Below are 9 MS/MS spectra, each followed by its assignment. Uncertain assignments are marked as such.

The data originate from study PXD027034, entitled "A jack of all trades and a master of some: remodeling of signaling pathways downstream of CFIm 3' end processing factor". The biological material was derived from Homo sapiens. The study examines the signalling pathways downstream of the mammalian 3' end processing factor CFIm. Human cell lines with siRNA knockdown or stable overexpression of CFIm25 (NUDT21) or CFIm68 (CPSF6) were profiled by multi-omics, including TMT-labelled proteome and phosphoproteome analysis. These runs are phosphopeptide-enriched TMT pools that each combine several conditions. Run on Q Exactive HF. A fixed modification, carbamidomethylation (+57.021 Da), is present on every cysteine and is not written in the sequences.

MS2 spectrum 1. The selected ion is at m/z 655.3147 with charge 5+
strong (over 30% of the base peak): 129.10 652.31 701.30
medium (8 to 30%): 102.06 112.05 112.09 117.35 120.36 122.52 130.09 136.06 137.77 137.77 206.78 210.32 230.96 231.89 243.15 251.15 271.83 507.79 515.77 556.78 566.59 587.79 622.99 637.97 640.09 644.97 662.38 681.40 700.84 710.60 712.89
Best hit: unidentified

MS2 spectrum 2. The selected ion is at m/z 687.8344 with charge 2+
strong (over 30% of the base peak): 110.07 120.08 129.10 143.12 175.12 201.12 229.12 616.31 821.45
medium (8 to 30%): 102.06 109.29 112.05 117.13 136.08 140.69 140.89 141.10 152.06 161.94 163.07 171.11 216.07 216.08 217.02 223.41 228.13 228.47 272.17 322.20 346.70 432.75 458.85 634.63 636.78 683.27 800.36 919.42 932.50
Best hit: not identified

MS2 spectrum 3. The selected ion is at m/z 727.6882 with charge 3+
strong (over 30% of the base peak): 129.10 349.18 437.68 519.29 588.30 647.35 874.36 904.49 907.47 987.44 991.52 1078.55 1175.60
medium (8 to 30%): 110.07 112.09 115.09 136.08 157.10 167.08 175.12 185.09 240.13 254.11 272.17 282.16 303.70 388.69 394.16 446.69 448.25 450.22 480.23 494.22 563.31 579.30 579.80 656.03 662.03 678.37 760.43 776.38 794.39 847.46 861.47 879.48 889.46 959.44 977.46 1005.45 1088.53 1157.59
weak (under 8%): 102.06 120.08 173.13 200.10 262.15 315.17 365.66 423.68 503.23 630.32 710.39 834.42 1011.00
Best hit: none found

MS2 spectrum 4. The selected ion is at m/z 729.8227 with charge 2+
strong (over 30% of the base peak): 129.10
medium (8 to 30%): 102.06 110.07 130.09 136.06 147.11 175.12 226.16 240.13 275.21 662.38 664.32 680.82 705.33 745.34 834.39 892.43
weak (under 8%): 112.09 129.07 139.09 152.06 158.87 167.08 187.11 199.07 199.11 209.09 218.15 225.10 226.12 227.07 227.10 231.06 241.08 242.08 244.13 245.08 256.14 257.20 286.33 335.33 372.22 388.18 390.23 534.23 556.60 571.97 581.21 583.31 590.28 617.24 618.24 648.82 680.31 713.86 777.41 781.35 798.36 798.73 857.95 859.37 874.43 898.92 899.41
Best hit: unidentified

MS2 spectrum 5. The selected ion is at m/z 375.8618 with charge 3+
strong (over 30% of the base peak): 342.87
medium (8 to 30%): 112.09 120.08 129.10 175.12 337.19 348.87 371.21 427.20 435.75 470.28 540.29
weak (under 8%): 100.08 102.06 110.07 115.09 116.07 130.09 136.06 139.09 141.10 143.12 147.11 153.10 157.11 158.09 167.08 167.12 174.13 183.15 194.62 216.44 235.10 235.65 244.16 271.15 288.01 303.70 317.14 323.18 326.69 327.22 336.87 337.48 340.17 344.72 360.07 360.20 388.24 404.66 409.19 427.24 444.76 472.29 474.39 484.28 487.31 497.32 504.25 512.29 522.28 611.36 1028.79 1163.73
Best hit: unknown

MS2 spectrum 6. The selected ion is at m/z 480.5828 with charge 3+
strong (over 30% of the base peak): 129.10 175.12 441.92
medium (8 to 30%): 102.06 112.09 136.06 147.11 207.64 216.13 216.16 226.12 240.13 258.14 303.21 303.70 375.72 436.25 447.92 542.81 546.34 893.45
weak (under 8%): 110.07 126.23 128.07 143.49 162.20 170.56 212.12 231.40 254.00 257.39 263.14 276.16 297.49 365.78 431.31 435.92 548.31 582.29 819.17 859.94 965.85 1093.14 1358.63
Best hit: no confident match

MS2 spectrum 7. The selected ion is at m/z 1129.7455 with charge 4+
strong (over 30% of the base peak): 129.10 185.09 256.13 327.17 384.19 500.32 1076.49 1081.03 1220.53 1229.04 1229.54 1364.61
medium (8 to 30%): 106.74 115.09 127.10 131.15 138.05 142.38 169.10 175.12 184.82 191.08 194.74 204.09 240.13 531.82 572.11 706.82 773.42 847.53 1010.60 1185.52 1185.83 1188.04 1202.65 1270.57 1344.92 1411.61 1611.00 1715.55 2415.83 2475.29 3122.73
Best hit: no peptide assigned

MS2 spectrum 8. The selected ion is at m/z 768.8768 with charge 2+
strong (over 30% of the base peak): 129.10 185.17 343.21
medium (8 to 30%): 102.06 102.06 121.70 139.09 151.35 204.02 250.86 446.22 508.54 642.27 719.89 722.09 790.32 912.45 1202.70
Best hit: unassigned

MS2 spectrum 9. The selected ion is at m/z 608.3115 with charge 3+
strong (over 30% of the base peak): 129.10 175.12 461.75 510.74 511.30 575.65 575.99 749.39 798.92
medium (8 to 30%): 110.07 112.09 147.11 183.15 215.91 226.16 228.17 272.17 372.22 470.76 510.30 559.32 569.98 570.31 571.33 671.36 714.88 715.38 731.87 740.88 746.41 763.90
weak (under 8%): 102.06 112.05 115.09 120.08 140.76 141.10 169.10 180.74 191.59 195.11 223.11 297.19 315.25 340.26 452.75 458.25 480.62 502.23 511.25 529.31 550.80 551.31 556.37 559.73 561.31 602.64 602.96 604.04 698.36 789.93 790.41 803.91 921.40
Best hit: unknown